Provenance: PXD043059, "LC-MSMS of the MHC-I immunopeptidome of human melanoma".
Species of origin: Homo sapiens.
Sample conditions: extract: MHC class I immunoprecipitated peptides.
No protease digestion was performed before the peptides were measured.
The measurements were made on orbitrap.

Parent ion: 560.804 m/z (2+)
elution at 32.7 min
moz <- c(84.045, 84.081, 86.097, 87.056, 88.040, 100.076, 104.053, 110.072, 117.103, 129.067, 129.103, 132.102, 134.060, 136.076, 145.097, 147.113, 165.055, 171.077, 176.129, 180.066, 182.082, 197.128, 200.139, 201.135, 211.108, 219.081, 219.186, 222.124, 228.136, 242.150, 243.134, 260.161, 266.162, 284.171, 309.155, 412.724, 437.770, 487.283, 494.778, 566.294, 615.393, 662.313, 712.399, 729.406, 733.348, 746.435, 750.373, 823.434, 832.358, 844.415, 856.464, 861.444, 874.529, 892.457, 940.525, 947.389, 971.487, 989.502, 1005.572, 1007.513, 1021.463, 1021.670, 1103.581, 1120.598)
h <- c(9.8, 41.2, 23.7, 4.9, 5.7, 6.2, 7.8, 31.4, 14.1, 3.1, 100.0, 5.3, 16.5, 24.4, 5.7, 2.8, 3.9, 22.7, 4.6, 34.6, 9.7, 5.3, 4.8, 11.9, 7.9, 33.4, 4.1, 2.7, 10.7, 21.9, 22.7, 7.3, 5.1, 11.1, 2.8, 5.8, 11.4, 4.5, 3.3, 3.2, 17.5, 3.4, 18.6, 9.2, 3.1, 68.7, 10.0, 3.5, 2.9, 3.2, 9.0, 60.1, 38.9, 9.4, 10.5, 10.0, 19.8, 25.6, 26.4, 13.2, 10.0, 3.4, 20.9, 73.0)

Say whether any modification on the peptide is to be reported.
Negative.

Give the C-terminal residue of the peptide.
Leucine or isoleucine, written L/I.

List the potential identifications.
DMKMRAKQL
Posterior probability: 99%

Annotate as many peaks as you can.
132.102 y1+; 260.161 y2+; 615.393 y5+; 746.435 y6+; 874.529 y7+; 437.770 y7++; 1005.572 y8+; 662.313 b5+; 733.348 b6+; 861.444 b7+; 989.502 b8+; 242.150 y2-H2O+; 243.134 y2-NH3+; 729.406 y6-NH3+; 494.778 y8-NH3++; 844.415 b7-NH3+; 971.487 b8-H2O+; 88.040 a1+; 219.081 a2+; 1120.598 parent+; 487.283 internal KMRA; 84.045 immonium Q-NH3; 84.081 immonium K-NH3; 86.097 immonium L/I; 104.053 immonium M

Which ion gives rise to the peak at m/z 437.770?
The ion y7++ gives the peak at m/z 437.770; it corresponds to the last 7 residues (KMRAKQL), charge 2+.

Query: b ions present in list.
b5, b6, b7 and b8.